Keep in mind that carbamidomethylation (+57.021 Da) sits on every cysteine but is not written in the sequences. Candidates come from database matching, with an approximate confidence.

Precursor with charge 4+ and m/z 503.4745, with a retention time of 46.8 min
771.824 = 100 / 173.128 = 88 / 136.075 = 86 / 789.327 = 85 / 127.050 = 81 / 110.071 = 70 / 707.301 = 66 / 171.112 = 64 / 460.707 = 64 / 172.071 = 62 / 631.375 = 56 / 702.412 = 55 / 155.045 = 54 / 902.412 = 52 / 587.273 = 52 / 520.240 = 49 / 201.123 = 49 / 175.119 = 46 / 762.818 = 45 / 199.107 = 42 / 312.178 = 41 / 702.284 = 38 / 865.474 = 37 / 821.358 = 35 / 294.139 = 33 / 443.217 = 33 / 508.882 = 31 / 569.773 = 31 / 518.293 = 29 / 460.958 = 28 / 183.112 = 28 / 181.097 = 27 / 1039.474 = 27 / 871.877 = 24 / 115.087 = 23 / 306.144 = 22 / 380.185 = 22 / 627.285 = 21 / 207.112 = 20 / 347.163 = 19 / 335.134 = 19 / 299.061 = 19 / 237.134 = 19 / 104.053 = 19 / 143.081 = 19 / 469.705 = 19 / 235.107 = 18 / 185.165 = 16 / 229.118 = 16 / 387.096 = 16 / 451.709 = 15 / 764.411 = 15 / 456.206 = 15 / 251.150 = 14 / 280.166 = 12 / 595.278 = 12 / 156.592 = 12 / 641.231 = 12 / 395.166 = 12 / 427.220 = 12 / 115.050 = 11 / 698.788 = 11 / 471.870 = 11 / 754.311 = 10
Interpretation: GNPTVECDVHLSDGSMHR (prob. 99%)
Monoisotopic mass: 2009.8684 Da
Matched intensity: 68%
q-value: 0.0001
Protein's organism: Marchantia polymorpha
Neutral mass: 2009.869 Da
Annotated peaks:
* 175.119 = y1
* 312.178 = y2
* 156.592 = y2++
* 443.217 = y3
* 587.273 = y5
* 294.139 = y5++
* 789.327 = y7
* 395.166 = y7++
* 902.412 = y8
* 451.709 = y8++
* 1039.474 = y9
* 520.240 = y9++
* 347.163 = y9+++
* 569.773 = y10++
* 380.185 = y10+++
* 627.285 = y11++
* 707.301 = y12++
* 471.870 = y12+++
* 771.824 = y13++
* 821.358 = y14++
* 871.877 = y15++
* 460.707 = y16++++
* 172.071 = b2
* 698.788 = y12-NH3++
* 762.818 = y13-H2O++
* 155.045 = b2-NH3
* 171.112 = internal PT-CO
* 173.128 = internal TV-CO
* 181.097 = internal PT-H2O
* 183.112 = internal TV-H2O
* 199.107 = internal PT
* 201.123 = internal TV
* 229.118 = internal VE
* 237.134 = internal VH
* 251.150 = internal HL
* 427.220 = internal PTVE
* 104.053 = imm(M)
* 110.071 = imm(H)
* 460.958 = y16++++ 13C

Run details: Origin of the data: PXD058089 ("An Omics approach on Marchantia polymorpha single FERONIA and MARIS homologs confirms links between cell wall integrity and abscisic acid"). The sample originates from Marchantia polymorpha. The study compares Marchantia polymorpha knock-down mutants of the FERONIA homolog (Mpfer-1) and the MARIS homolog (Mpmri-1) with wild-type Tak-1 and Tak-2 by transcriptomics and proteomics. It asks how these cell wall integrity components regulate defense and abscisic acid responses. Conditions of this sample: run type: fraction series; material: thallus with rhizoids; pooled conditions: Tak-1, Tak-2, Mpfer-1, Mpmri-1; extract: strong cation exchange fractionation; fraction: SCX fraction 7. enzyme=trypsin. The measurements used Q Exactive Plus as the mass spectrometer and HCD for fragmentation.